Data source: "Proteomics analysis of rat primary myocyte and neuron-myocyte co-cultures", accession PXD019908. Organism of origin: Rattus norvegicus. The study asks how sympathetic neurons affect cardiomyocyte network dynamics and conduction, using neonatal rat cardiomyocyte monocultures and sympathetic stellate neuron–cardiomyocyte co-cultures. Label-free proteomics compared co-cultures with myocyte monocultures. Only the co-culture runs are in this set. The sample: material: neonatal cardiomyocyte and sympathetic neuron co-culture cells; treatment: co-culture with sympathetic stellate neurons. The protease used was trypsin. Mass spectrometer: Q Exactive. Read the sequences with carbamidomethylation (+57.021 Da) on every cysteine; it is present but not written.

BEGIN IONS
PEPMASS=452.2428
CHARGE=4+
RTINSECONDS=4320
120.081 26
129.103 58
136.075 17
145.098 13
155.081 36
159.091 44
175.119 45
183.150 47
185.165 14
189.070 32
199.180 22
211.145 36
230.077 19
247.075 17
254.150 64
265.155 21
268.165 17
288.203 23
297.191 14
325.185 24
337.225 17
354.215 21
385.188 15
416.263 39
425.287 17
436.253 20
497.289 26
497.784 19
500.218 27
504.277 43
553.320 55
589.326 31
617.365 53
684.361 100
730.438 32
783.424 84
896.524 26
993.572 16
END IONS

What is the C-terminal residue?
Arginine, written R.

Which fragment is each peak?
175.119: y1 | 288.203: y2 | 416.263: y3 | 553.320: y4 | 684.361: y5 | 783.424: y6 | 896.524: y7 | 993.572: y8 | 497.289: y8^2 | 297.191: b3 | 354.215: b4 | 436.253: b5-NH3 | 254.150: int PGV | 325.185: int NPL | 385.188: int PGVM | 500.218: int PGVMD

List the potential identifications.
1. KAPGVMDNPLVMHQLR 99%

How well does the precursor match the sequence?
Computed m/z 452.2433, giving -1.1 ppm error.